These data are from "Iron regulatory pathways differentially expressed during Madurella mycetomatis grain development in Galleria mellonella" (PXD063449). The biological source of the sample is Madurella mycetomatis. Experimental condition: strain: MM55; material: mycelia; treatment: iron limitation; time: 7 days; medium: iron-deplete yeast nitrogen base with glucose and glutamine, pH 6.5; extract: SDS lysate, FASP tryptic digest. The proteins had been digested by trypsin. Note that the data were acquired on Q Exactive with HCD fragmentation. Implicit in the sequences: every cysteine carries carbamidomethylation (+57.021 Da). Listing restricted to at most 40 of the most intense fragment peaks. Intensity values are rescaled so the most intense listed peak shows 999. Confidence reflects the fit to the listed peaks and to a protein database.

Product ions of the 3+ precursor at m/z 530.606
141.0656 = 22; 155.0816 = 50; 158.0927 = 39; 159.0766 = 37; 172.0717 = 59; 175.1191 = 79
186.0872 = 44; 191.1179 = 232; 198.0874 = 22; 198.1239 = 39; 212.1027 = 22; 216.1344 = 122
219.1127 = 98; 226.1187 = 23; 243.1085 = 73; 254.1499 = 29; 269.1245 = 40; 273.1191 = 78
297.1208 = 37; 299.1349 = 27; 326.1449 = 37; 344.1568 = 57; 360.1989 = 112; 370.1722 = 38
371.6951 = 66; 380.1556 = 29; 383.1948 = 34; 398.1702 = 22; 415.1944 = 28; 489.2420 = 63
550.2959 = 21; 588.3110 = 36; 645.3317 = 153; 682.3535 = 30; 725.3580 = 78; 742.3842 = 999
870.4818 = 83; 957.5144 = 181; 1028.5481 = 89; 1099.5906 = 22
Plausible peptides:
#1 FATGNAASKPGVEGQR: almost certain, 99%
Modified residues: none | Intensity explained: 89% | Backbone bonds with an ion: 11 of 15 | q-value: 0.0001 | From protein: Multiprotein-bridging factor 1 (MMYC01_208084, A0A175W0I0) | Location: 49-64 | Protein's organism: Madurella mycetomatis
Ion assignments:
y1 175.12
y3 360.20
y4 489.24
y5 588.31
y6 645.33
y7 742.38
y7++ 371.70
y8 870.48
y9 957.51
y10 1028.55
y11 1099.59
y11++ 550.30
b2 219.11
y1-NH3 158.09
y7-NH3 725.36
a2 191.12
internal TG-H2O 141.07
internal PG 155.08
internal TG 159.08
internal GN 172.07
internal NA 186.09
internal SK-H2O 198.12
internal SK 216.13
internal GNA 243.11
internal PGV 254.15
internal TGN 273.12
internal ATGN 344.16
internal PGVE 383.19